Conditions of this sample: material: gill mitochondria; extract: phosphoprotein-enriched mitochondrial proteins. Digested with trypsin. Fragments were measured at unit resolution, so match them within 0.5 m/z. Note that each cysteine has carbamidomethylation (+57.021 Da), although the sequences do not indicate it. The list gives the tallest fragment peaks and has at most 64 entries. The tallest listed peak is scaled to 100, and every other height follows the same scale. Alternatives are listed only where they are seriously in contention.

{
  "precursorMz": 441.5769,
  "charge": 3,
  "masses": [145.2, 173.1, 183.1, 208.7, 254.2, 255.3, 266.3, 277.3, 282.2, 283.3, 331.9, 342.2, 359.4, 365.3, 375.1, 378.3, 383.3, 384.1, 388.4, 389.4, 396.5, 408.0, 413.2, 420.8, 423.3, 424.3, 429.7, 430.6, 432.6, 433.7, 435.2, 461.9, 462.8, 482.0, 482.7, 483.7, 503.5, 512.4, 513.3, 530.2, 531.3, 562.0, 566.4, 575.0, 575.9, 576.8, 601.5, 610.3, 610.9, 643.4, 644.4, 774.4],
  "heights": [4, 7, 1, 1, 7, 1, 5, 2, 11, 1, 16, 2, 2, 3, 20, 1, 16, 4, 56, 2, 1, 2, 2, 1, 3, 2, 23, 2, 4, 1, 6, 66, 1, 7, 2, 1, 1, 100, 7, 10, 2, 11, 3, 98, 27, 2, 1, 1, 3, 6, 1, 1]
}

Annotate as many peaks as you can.
331.9 = y5^2, 388.4 = y6^2 +L, 461.9 = y7^2 +F, 512.4 = y8^2 +T, 562.0 = y9^2 +V, 375.1 = y9^3, 575.0 = b10^2, 282.2 = b3-H2O, 383.3 = b4-H2O, 530.2 = b5-H2O, 643.4 = b6-H2O, 173.1 = a2, 384.1 = b4-H2O isotope, 644.4 = b6-H2O isotope

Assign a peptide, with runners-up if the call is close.
EAVTFLMDIKR
Estimated confidence: 0.99

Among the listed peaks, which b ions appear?
b10.

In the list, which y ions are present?
y5, y6, y7, y8 and y9.

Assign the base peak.
m/z 512.4 = y8^2; the last 8 residues (TFLMDIKR), charge 2+.

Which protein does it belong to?
Dihydrolipoyllysine-residue succinyltransferase component of 2-oxoglutarate dehydrogenase complex, mitochondrial (A0A8W8I7C5), residues 470 to 480; it is shared, with other genes numbering 5.